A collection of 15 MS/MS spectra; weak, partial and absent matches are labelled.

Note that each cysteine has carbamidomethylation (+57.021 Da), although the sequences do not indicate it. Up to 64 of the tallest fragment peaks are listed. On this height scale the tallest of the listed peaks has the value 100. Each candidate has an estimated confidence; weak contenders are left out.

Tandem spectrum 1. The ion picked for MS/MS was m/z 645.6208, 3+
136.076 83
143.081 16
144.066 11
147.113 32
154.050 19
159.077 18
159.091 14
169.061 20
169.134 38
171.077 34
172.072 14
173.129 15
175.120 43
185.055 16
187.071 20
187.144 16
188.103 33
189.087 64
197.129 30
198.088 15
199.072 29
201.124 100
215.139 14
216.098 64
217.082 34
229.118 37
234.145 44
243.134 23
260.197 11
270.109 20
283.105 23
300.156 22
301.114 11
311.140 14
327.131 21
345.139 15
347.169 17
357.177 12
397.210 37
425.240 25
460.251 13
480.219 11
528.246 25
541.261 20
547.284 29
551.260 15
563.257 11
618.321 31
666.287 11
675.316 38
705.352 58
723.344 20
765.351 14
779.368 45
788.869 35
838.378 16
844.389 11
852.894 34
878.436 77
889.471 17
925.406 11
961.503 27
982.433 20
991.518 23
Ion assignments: 147.113 y(1) +K | 234.145 y(2) +S | 397.210 y(3) +Y | 528.246 y(4) +M | 675.316 y(5) +F | 925.406 y(7) +SY | 982.433 y(8) +G | 216.098 b(2) +NT | 345.139 b(3) +E | 541.261 b(5) +PV | 838.378 b(8) +LD(-h2o)S | 198.088 b(2)-18 | 199.072 b(2)-17 | 327.131 b(3)-18 | 188.103 a(2) | 136.076 imm Y
ID: NTEPVLD(-h2o)SDGSYFMYSK (prob. 30%) / NTEPVLDSD(-h2o)GSYFMYSK (prob. 30%) / NTEPVLDS(-h2o)DGSYFMYSK (prob. 25%)
The doubt is over which residue is modified.
Observed mass: 1933.841 Da

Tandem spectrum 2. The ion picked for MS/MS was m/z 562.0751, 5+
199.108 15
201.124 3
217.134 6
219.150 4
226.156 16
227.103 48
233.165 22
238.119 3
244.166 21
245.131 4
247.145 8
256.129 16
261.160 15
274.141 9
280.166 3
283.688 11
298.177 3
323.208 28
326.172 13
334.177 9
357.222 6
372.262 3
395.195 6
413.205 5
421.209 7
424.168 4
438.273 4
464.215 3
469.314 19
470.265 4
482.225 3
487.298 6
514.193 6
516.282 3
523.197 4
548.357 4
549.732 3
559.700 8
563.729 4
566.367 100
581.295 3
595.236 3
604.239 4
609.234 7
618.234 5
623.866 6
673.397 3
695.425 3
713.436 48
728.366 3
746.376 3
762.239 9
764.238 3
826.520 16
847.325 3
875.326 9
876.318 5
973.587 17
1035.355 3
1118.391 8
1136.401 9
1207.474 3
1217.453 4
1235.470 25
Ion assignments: 244.166 y(2) +PK | 372.262 y(3) +K | 469.314 y(4) +P | 566.367 y(5) +P | 283.688 y(5)^2+ | 713.436 y(6) +F | 357.222 y(6)^2+ | 826.520 y(7) +L | 973.587 y(8) +F | 487.298 y(8)^2+ | 226.156 y(2)-18 | 323.208 int PPK | 334.177 int SVF | 395.195 int PAPE
ID: GPPCPPCPAPEFEGGPSVFLFPPKPK (prob. 90%)
Observed mass: 2805.339 Da
Peptide ends: one end was not made by the enzyme
Stretches of unproven order: G1-V18, P25-K26

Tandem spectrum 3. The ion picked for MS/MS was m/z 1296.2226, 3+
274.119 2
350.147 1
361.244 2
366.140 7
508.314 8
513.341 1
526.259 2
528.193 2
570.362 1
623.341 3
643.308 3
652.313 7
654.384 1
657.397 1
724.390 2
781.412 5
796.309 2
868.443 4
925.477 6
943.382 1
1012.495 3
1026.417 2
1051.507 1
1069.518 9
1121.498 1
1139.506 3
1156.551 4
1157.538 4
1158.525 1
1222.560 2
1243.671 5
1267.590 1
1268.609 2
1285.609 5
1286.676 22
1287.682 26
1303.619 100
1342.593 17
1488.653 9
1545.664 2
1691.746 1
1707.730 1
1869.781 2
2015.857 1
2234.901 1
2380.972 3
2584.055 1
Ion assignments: 1051.507 y(11) | 526.259 y(11)^2+ | 1267.590 y(13) +ES | 1121.498 y(12)-17 | 1157.538 y(23)-18^2+
ID: HGSGSGQ(deam)SSSYGPYGSGSGWSSSRGPYESGSGHSSGLGHR at M+1 (prob. 30%) / HGSGSGQSSSYGPYGSGSGWSSSRGPYESGSGHSSGLGHR at M+2 (prob. 25%) / other (prob. 45%)
The extra dalton could be deamidation or an isotope peak.
Observed mass: 3885.646 Da (M+1 peak)

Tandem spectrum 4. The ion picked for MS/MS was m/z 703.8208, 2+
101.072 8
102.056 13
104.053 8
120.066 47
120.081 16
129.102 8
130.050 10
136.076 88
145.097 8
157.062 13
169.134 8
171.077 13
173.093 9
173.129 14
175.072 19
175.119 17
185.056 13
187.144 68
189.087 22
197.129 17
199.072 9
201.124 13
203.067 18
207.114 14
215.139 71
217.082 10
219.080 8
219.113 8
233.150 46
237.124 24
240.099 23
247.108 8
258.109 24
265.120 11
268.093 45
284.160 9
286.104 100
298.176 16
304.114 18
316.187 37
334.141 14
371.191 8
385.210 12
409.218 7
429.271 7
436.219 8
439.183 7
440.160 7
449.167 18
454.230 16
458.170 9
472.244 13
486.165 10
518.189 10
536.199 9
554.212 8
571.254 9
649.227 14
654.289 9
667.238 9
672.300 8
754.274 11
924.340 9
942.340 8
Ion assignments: 120.066 y(1) +T | 233.150 y(2) +L | 203.067 b(2) +DS | 304.114 b(3) +T | 554.212 b(5) +YS | 102.056 y(1)-18 | 215.139 y(2)-18 | 316.187 y(3)-18 | 429.271 y(4)-18 | 185.056 b(2)-18 | 286.104 b(3)-18 | 449.167 b(4)-18 | 536.199 b(5)-18 | 667.238 b(6)-18 | 754.274 b(7)-18 | 175.072 a(2) | 171.077 int ST-18 | 189.087 int ST | 219.080 int SM | 237.124 int TY-28 | 247.108 int TY-18 | 265.120 int TY | 439.183 int STYS | 104.053 imm M | 136.076 imm Y
ID: DSTYSMSSTLTLT (prob. 90%)
Observed mass: 1405.627 Da
Peptide ends: one end was not made by the enzyme
Stretches of unproven order: D1-S2, Y4-S5, M6-T11

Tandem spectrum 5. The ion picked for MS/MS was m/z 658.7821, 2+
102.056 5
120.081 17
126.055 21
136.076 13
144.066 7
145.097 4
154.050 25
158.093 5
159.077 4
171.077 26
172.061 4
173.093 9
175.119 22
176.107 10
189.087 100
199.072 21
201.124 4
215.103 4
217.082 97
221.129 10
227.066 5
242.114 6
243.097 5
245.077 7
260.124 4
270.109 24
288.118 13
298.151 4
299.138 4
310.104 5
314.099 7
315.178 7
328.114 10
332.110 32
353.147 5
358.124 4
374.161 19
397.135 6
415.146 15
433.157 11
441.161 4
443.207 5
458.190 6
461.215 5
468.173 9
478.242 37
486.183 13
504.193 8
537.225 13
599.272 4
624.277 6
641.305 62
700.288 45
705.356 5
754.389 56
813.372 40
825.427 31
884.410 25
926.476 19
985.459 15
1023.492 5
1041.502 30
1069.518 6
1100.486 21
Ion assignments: no assignments
ID: no peptide assigned
Observed mass: 1315.550 Da

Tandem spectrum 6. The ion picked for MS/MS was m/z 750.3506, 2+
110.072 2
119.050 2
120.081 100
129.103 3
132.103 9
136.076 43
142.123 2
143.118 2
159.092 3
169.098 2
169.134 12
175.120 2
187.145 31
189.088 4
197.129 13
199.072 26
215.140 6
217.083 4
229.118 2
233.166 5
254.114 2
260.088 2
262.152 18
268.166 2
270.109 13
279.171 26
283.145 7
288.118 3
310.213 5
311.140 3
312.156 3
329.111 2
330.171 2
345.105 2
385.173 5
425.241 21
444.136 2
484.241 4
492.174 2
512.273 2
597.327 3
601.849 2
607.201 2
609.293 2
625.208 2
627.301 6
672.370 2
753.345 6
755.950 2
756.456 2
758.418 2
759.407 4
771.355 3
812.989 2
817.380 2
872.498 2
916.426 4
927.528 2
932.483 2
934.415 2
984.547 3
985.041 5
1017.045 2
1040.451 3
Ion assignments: 132.103 y(1) +I | 279.171 y(2) +F | 217.083 b(2) +DT | 288.118 b(3) +A | 385.173 b(4) +P | 484.241 b(5) +V | 597.327 b(6) +L | 199.072 b(2)-18 | 270.109 b(3)-18 | 1040.451 b(11)-18 | 189.088 a(2) | 169.098 int AP | 169.134 int PV-28 | 197.129 int PV | 229.118 int LD | 260.088 int SDG | 268.166 int APV | 283.145 int YF-28 | 310.213 int PVL | 311.140 int YF | 425.241 int PVLD | 512.273 int PVLDS | 627.301 int PVLDSD | 120.081 imm F | 136.076 imm Y
ID: DTAPVLDSDGSYFI (prob. 99%)
Observed mass: 1498.687 Da
Peptide ends: one end was not made by the enzyme
Stretches of unproven order: D1-T2, D7-Y12

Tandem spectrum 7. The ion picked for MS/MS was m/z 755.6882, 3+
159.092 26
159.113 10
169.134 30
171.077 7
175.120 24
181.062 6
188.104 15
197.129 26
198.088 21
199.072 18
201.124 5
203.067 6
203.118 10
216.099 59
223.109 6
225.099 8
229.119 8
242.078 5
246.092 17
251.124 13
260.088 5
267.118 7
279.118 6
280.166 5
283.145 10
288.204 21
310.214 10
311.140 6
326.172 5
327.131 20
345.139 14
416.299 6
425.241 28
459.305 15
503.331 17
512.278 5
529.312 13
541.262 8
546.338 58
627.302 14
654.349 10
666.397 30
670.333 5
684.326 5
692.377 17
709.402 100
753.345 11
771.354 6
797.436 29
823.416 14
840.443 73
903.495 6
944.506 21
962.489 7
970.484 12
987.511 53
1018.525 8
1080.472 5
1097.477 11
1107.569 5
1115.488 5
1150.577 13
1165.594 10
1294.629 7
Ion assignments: 175.120 y(1) +R | 288.204 y(2) +L | 459.305 y(3) +K(carb) | 546.338 y(4) +S | 709.402 y(5) +Y | 840.443 y(6) +M | 987.511 y(7) +F | 1150.577 y(8) +Y | 1294.629 y(10) +GS | 216.099 b(2) +NT | 345.139 b(3) +E | 541.262 b(5) +PV | 654.349 b(6) +L | 1115.488 b(11) | 529.312 y(4)-17 | 692.377 y(5)-17 | 823.416 y(6)-17 | 970.484 y(7)-17 | 198.088 b(2)-18 | 199.072 b(2)-17 | 327.131 b(3)-18 | 1097.477 b(11)-18 | 188.104 a(2) | 169.134 int PV-28 | 197.129 int PV | 201.124 int LD-28 | 203.067 int DS | 229.119 int LD | 242.078 int SDG-18 | 251.124 int FM-28 | 260.088 int SDG | 279.118 int FM | 283.145 int YF-28 | 310.214 int PVL | 311.140 int YF | 326.172 int EPV | 425.241 int PVLD | 627.302 int PVLDSD
ID: NTEPVLDSDGSYFMYSK(carb)LR (prob. 90%)
Observed mass: 2264.043 Da
Stretches of unproven order: N1-T2, P4-V5, D7-D9, G10-S11

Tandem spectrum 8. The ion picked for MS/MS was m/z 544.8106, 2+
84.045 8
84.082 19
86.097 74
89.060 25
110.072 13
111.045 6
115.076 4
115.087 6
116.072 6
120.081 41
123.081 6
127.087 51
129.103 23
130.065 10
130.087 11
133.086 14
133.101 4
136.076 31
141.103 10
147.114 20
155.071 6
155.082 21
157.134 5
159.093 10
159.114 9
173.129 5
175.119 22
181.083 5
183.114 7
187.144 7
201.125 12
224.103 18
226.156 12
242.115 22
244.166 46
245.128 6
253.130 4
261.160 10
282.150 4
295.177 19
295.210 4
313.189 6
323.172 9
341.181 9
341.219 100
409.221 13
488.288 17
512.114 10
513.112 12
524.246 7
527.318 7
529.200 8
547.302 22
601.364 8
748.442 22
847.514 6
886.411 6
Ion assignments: 147.114 y(1) +K | 244.166 y(2) +P | 341.219 y(3) +P | 488.288 y(4) +F | 748.442 y(6) +FI | 847.514 y(7) +V | 155.082 b(2) +GP | 242.115 b(3) +S | 341.181 b(4) +V | 129.103 y(1)-18 | 130.087 y(1)-17 | 226.156 y(2)-18 | 224.103 b(3)-18 | 323.172 b(4)-18 | 127.087 a(2) | 313.189 a(4) | 245.128 int FP | 261.160 int FI | 84.082 imm K-17 | 86.097 imm L/I | 120.081 imm F
ID: GPSVFIFPPK (prob. 50%) / GPSVFLFPPK (prob. 50%)
The I/L forms fit the peaks equally well.
Observed mass: 1087.607 Da

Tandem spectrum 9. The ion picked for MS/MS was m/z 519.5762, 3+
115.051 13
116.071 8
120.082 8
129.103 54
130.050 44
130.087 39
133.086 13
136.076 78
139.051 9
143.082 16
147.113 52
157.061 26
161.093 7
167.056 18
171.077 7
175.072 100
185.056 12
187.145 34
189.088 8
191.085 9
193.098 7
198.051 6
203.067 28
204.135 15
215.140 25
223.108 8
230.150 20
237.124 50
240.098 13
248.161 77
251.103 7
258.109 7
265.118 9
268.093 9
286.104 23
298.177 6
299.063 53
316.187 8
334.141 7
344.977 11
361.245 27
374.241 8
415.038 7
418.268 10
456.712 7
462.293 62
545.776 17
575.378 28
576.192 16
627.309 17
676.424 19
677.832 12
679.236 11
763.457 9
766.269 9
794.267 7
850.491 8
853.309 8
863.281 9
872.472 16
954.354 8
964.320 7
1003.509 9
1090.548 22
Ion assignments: no assignments
ID: unidentified
Observed mass: 1555.707 Da

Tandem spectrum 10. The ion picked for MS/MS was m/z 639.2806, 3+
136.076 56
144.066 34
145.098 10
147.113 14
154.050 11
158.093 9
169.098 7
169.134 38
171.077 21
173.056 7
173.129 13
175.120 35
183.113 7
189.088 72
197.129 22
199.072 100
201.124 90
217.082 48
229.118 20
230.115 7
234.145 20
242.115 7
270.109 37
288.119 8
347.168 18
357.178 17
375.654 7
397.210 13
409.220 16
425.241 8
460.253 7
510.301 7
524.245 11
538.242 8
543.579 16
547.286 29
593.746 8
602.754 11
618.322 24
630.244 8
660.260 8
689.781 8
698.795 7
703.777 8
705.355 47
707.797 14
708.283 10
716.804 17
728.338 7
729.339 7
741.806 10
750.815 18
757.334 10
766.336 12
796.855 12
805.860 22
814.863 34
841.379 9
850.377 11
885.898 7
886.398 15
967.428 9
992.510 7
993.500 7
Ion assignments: 147.113 y(1) +K | 234.145 y(2) +S | 397.210 y(3) +Y | 660.260 y(11)^2+ | 716.804 y(12)^2+ +L | 766.336 y(13)^2+ +V | 814.863 y(14)^2+ +P | 543.579 y(14)^3+ | 850.377 y(15)^2+ +A | 217.082 b(2) +DT | 288.119 b(3) +A | 707.797 y(12)-18^2+ | 708.283 y(12)-17^2+ | 757.334 y(13)-18^2+ | 805.860 y(14)-18^2+ | 841.379 y(15)-18^2+ | 199.072 b(2)-18 | 270.109 b(3)-18 | 189.088 a(2) | 169.098 int AP | 169.134 int PV-28 | 173.056 int DG | 197.129 int PV | 136.076 imm Y
ID: DTAPVLDSDGSYFIYSK with a calcium ion in place of two protons (+37.947 Da) (unlocalised) (prob. 90%)
Observed mass: 1914.820 Da

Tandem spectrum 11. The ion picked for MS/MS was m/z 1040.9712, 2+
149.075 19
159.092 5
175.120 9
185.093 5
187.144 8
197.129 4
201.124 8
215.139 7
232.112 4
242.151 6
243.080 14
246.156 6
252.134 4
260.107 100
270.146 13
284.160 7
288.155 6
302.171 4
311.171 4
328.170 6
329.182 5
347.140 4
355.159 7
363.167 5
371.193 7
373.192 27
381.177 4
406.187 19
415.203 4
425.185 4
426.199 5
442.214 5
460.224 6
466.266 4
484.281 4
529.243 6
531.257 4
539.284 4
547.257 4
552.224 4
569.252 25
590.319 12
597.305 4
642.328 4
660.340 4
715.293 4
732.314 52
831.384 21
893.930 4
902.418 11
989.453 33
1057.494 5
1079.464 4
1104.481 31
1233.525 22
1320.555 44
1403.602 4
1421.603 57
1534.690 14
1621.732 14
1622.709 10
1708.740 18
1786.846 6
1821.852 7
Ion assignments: 175.120 y(1) +R | 246.156 y(2) +A | 406.187 y(3) +C | 569.252 y(4) +Y | 732.314 y(5) +Y | 831.384 y(6) +V | 902.418 y(7) +A | 989.453 y(8) +S | 1104.481 y(9) +D | 1233.525 y(10) +E | 1320.555 y(11) +S | 1421.603 y(12) +T | 1534.690 y(13) +L | 1621.732 y(14) +S | 1708.740 y(15) +S | 1821.852 y(16) +L | 260.107 b(2) +MQ | 373.192 b(3) +L | 460.224 b(4) +S | 547.257 b(5) +S | 660.340 b(6) +L | 552.224 y(4)-17 | 715.293 y(5)-17 | 1403.602 y(12)-18 | 243.080 b(2)-17 | 442.214 b(4)-18 | 529.243 b(5)-18 | 642.328 b(6)-18 | 232.112 a(2) | 187.144 int LT-28 | 197.129 int LT-18 | 201.124 int LS | 215.139 int LT | 242.151 int QL | 270.146 int LSS-18 | 284.160 int SLT-18 | 288.155 int LSS | 302.171 int SLT | 311.171 int QLS-18 | 329.182 int QLS
ID: MQLSSLTSEDSAVYYCAR (prob. 99%)
Observed mass: 2079.928 Da
Peptide ends: one end was not made by the enzyme
Stretches of unproven order: M1-Q2

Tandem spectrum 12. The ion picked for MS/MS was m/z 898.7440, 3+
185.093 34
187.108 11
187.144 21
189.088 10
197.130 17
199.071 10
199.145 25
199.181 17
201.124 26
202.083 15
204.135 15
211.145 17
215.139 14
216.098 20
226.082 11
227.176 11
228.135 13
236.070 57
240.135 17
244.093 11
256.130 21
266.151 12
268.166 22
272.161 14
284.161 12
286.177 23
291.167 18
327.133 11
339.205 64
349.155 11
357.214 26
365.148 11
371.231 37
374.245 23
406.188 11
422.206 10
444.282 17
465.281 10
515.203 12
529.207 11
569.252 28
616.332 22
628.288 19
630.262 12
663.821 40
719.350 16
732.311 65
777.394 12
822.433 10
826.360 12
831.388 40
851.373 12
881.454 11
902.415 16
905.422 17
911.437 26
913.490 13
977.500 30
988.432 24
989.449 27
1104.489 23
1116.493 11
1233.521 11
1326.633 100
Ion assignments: 406.188 y(3) +CAR | 569.252 y(4) +Y | 732.311 y(5) +Y | 831.388 y(6) +V | 902.415 y(7) +A | 989.449 y(8) +S | 1104.489 y(9) +D | 1233.521 y(10) +E | 244.093 b(3)-18
ID: SSSTAHMELRSLASEDSAVYYCAR at M+3 (prob. 40%) / SSTTAYMQLSSLTSEDSAVYYCAR at M+3 (prob. 30%) / SSSTTYMQLASLTSEDSAVYYCAR at M+3 (prob. 20%)
More than one peptide fits the precursor and some of the fragments.
Observed mass: 2693.210 Da (M+3 peak)

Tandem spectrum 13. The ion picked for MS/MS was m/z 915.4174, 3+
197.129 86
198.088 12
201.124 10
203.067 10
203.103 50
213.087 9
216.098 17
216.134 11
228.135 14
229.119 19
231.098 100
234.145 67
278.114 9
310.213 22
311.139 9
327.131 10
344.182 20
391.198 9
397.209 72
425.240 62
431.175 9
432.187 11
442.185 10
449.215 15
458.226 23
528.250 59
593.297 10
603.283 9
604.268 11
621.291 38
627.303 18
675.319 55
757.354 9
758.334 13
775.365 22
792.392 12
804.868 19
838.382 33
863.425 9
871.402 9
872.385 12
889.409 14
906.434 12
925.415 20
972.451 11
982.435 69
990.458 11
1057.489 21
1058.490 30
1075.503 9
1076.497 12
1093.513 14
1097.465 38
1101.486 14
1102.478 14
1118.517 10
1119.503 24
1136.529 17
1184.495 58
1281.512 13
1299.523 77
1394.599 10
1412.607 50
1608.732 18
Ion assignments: 234.145 y(2) +SK | 397.209 y(3) +Y | 528.250 y(4) +M | 675.319 y(5) +F | 838.382 y(6) +Y | 925.415 y(7) +S | 982.435 y(8) +G | 1097.465 y(9) +D | 1184.495 y(10) +S | 1299.523 y(11) +D | 1412.607 y(12) +L | 1608.732 y(14) +PV | 804.868 y(14)^2+ | 231.098 b(2) +TE | 344.182 b(3) +L | 458.226 b(4) +N | 621.291 b(5) +Y | 792.392 b(6) +K(carb) | 906.434 b(7) +N | 1136.529 b(9) +TE | 216.134 y(2)-18 | 1281.512 y(11)-18 | 1394.599 y(12)-18 | 213.087 b(2)-18 | 603.283 b(5)-18 | 604.268 b(5)-17 | 775.365 b(6)-17 | 889.409 b(7)-17 | 990.458 b(8)-17 | 1118.517 b(9)-18 | 1119.503 b(9)-17 | 203.103 a(2) | 593.297 a(5) | 197.129 int PV | 198.088 int NT-18 | 201.124 int LD-28 | 203.067 int DS | 216.098 int NT | 228.135 int LN | 229.119 int LD | 278.114 int NY | 310.213 int PVL | 311.139 int YF | 391.198 int LNY | 425.240 int PVLD | 431.175 int LDSD | 449.215 int NYK(carb) | 627.303 int PVLDSD
ID: TELNYK(carb)NTEPVLDSDGSYFMYSK (prob. 90%)
Observed mass: 2743.230 Da
Stretches of unproven order: T1-E2, T8-E9, P10-V11, S22-K23

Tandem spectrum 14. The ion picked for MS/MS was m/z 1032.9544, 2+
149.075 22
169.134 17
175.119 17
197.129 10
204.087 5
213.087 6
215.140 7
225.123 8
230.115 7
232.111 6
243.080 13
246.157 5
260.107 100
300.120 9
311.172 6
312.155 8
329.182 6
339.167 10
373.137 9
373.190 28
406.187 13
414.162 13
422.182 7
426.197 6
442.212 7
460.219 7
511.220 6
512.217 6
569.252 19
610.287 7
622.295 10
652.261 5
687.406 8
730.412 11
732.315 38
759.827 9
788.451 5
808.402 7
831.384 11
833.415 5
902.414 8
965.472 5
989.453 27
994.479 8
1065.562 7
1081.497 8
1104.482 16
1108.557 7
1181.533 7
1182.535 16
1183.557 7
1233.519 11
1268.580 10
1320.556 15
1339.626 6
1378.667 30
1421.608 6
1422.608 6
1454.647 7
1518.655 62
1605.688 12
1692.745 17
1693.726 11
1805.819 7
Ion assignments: 175.119 y(1) +R | 246.157 y(2) +A | 406.187 y(3) +C | 569.252 y(4) +Y | 732.315 y(5) +Y | 831.384 y(6) +V | 902.414 y(7) +A | 989.453 y(8) +S | 1104.482 y(9) +D | 1233.519 y(10) +E | 1320.556 y(11) +S | 1421.608 y(12) +T | 1518.655 y(13) +P | 759.827 y(13)^2+ | 1605.688 y(14) +S | 1805.819 y(16) +LS | 260.107 b(2) +MQ | 373.190 b(3) +L | 460.219 b(4) +S | 652.261 y(11)-17^2+ | 243.080 b(2)-17 | 442.212 b(4)-18 | 232.111 a(2) | 311.172 int QLS-18 | 329.182 int QLS | 1422.608 y(12) 13C
ID: MQLSSPTSEDSAVYYCAR (prob. 99%)
Observed mass: 2063.894 Da
Peptide ends: one end was not made by the enzyme
Stretches of unproven order: M1-Q2

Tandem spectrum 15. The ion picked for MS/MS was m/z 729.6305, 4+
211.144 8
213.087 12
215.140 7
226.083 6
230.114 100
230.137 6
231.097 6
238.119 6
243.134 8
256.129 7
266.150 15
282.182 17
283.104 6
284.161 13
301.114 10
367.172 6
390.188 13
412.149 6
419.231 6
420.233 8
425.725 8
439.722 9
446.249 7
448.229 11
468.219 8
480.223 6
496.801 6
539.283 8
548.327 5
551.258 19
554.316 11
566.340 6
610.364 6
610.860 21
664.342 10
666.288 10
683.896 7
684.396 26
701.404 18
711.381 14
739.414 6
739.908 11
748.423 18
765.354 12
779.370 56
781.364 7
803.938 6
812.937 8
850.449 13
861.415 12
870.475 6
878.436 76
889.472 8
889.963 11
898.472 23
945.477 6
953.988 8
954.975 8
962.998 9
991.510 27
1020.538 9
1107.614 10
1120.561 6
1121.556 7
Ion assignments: 496.801 y(9)^2+ | 1107.614 y(10) +D | 554.316 y(10)^2+ | 610.860 y(11)^2+ +I | 684.396 y(12)^2+ +F | 748.423 y(13)^2+ +Q | 812.937 y(14)^2+ +E | 898.472 y(16)^2+ +GN | 962.998 y(17)^2+ +E | 551.258 b(5) | 664.342 b(6) +I | 779.370 b(7) +N(deam) | 390.188 b(7)^2+ | 878.436 b(8) +V | 439.722 b(8)^2+ | 991.510 b(9) +L | 1120.561 b(10) +E | 739.414 y(13)-18^2+ | 739.908 y(13)-17^2+ | 803.938 y(14)-18^2+ | 889.472 y(16)-18^2+ | 889.963 y(16)-17^2+ | 953.988 y(17)-18^2+ | 861.415 b(8)-17 | 850.449 a(8) | 215.140 int LE-28 | 243.134 int LE | 283.104 int EGN-18 | 301.114 int EGN | 480.223 int HNIN(deam) | 1121.556 b(10) 13C
ID: LGEHNIN(deam)VLEGNEQFIDAAN(deam)IIKHPK (prob. 85%) / other (prob. 15%)
Observed mass: 2914.493 Da
Stretches of unproven order: L1-N5, G11-N12, A18-K26

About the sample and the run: Cleavage enzyme: trypsin. Mass spectrometer Q Exactive HF, fragmentation HCD.